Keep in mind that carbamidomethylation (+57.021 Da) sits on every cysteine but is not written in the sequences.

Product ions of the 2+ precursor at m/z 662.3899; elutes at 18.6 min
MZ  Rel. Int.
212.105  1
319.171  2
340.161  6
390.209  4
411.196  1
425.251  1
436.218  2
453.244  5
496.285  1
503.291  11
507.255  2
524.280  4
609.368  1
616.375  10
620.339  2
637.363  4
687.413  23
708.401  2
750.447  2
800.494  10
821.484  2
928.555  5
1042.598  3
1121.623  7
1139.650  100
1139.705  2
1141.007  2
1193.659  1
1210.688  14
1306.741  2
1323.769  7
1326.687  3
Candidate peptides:
  IAPNQLAIIASGR - high, 99%
Mods: none
Elemental formula: C58H102N18O17
Calculated monoisotopic mass: 1322.7670 Da
Protein match: Ferredoxin (Amuc_1611, B2ULY7)
Neutral mass: 1322.765 Da
Labelled peaks:
mz,ion
1139.650,y11
687.413,y7
1210.688,y12
503.291,y5
616.375,y6
800.494,y8
1323.769,p
340.161,int(PNQ)
453.244,int(PNQL)
928.555,y9
637.363,b6
524.280,b5
390.209,y4
1042.598,y10
507.255,b5-NH3
620.339,b6-NH3
319.171,y3
821.484,b8
708.401,b7
609.368,a6
496.285,a5
1193.659,y12-NH3
411.196,int(APNQ)

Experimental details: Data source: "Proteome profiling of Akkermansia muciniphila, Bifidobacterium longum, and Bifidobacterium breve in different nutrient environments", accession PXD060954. Organism of origin: Akkermansia muciniphila ATCC BAA-835. Cell pellets lysed in 8 M urea, reduced, FASP alkylation and trypsin digestion, C18 ZipTip desalting; nanoElute C18 (25 cm Aurora) separation on a timsTOF Pro in positive DDA-PASEF mode; spectral counting (NSAF) quantification. Conditions of this sample: strain: ATCC BAA-835; treatment: monoculture; medium: BHI base medium; material: cell pellet; time: 24 h. Proteins were proteolysed with trypsin. Source instrument: timsTOF Pro.